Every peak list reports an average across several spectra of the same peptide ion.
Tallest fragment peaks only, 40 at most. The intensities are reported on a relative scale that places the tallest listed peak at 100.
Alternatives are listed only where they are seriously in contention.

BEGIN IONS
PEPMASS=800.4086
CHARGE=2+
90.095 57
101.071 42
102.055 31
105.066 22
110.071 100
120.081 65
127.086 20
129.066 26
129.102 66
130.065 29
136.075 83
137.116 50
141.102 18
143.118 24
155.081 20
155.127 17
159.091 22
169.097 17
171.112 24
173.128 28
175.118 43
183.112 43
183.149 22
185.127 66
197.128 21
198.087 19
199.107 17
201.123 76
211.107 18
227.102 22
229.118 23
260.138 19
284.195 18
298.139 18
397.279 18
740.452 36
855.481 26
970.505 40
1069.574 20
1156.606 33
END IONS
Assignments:
185.13 y1
284.20 y2
397.28 y3
740.45 y6
855.48 y7
970.51 y8
1069.57 y9
1156.61 y10
229.12 b2
211.11 b2-H2O
298.14 b3-H2O
102.06 a1
201.12 a2
101.07 Imm-Q
Top hit: EVSQSVDDTIELVR[Label:13C(6)15N(4)] (firm, 99%)
Formula: C60[13C]6H112N14[15N]4O27; Share of listed intensity explained: 34%; Protein match: Transcriptional repressor FrmR (frmR, P0AAP3); Residues: 74-87; Organism: Escherichia coli

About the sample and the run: The specimen is from Escherichia coli. Fragmentation type: HCD.